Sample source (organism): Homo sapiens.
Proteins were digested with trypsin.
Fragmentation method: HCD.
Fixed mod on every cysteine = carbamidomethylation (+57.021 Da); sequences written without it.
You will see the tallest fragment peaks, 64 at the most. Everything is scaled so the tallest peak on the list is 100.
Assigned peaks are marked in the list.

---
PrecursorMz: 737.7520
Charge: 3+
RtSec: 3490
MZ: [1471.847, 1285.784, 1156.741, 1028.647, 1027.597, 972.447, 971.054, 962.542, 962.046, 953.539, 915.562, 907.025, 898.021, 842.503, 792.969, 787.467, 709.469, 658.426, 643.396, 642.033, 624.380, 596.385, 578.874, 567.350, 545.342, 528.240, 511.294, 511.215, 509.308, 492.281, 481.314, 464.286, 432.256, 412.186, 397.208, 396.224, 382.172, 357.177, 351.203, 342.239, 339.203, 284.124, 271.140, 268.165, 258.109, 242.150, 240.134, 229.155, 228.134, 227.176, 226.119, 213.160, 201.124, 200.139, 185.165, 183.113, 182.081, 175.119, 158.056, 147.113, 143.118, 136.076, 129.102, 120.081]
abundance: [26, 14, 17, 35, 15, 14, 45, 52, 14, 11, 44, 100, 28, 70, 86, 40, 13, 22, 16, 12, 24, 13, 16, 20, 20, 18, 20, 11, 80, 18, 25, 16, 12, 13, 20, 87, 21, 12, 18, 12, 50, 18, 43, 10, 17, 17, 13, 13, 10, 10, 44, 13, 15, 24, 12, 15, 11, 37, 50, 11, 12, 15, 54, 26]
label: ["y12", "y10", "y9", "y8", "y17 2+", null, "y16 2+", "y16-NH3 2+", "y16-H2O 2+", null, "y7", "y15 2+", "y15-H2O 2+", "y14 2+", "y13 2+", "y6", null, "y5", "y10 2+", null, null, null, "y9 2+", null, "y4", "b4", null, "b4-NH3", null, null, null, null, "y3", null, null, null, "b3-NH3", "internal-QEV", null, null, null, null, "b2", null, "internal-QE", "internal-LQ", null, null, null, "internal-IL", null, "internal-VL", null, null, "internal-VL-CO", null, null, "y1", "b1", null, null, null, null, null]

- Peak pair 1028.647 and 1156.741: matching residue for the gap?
  A residue mass of 128.095, that of lysine (K), matches the observed gap of 128.094.

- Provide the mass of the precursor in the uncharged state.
  2210.234 Da, calculated as (m/z − 1.00728) × 3.

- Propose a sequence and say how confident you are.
  [Carbamyl]-NLQEVLGEEKLKEILKER
Confidence: secure